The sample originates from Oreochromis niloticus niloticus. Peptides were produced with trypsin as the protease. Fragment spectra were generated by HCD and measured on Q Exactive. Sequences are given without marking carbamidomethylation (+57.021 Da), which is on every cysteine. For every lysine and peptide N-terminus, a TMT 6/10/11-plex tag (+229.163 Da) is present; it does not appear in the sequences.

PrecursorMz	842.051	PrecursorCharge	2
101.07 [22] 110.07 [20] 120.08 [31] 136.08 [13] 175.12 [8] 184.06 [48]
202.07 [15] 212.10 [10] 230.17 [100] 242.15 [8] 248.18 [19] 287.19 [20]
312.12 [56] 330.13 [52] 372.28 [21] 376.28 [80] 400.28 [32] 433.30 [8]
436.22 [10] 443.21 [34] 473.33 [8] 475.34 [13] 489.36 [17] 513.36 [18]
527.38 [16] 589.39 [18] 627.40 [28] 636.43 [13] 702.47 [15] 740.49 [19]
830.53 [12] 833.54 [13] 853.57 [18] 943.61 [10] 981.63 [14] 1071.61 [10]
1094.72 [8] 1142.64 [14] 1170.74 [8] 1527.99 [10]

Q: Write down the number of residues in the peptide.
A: The peptide has 11 residues.

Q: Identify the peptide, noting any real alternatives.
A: GIINLLQLNVK, 99%

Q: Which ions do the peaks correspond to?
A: Q immonium (101.07), intact tag (230.17), b1 (287.19), a2 (372.28), y1 (376.28), b2 (400.28), y2 (475.34), b3 (513.36), y3 (589.39), b4 (627.40), y4 (702.47), b5 (740.49), y5 (830.53), p-NH3^2 (833.54), b6 (853.57), y6 (943.61), b7 (981.63), b8 (1094.72), y8 (1170.74)

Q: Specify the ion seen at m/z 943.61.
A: m/z 943.61 = y6; the last 6 residues (LQLNVK), charge 1+.

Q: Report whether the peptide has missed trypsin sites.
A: No missed cleavages.